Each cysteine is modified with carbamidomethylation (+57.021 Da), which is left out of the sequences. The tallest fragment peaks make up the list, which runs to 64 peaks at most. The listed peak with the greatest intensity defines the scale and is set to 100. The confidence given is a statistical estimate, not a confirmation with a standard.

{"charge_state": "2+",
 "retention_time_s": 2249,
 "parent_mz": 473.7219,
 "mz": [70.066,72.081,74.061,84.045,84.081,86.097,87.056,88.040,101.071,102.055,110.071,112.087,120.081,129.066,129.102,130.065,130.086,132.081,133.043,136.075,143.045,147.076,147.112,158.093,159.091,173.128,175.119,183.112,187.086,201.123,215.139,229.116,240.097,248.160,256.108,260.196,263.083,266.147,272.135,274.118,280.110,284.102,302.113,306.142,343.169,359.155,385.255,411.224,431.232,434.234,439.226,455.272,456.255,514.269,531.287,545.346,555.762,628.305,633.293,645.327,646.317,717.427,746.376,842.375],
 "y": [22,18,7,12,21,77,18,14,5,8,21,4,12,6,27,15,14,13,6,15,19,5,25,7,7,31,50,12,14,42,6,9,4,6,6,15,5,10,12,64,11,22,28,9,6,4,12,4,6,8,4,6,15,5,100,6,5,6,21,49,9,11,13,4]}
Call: DWNPSTAR
Assignment confidence: very high, 99%
Chemical formula: C40H59N13O14
Calculated mass: 945.4304 Da
Error: -1.3 ppm
Explained intensity: 40%
Organism: Mus musculus
Identified fragments: 70.07: P immonium, 74.06: T immonium, 87.06: N immonium, 88.04: a1, 112.09: R-NH3 immonium, 158.09: y1-NH3, 159.09: W immonium, 175.12: y1, 266.15: y5²⁺, 274.12: a2, 284.10: b2-H2O, 302.11: b2, 434.23: y4, 531.29: y5, 628.31: y6-NH3, 645.33: y6

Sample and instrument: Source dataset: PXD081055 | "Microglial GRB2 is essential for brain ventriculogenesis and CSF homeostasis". In terms of species, the sample is from Mus musculus. The sample: material: whole brain; genotype: wild type (Grb2 fl/fl control). Proteolysis was carried out with trypsin. Run on Q Exactive Plus, fragmented with HCD.